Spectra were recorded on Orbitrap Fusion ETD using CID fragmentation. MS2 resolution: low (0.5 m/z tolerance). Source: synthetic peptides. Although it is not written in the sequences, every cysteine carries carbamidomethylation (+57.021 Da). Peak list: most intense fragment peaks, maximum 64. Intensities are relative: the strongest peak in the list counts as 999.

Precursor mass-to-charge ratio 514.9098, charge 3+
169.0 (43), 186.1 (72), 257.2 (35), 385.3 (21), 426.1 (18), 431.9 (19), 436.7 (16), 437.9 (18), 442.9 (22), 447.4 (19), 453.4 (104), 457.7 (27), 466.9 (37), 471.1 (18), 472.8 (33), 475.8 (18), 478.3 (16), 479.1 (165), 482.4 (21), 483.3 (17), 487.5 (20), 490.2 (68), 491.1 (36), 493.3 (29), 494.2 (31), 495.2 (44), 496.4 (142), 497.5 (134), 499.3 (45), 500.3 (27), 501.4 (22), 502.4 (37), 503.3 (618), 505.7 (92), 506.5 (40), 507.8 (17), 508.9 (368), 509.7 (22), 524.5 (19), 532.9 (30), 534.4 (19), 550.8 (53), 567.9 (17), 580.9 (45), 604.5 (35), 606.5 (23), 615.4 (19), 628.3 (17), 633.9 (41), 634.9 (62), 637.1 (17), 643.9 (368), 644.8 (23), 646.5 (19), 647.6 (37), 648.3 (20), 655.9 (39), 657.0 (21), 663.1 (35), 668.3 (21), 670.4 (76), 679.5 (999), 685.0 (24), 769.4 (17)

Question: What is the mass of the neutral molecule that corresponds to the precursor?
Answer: From (m/z − 1.00728) × 3 we get 1541.708 Da.

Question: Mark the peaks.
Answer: b2 at 186.1, b3 at 257.2, y7(2+) at 385.3, y13(3+) at 453.4, b10(2+) at 466.9, y4 at 496.4, precursor-H2O(3+) at 508.9, y10(2+) at 550.8, b12(2+) at 580.9, y12(2+) at 643.9, y6 at 668.3, y13(2+) at 679.5, b14(2+) at 685.0

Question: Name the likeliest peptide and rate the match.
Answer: GQAGEGHHTGDLAHR (confident, 99%)

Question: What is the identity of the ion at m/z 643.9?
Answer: Peak at m/z 643.9, assigned y12(2+): the last 12 residues (GEGHHTGDLAHR), charge 2+.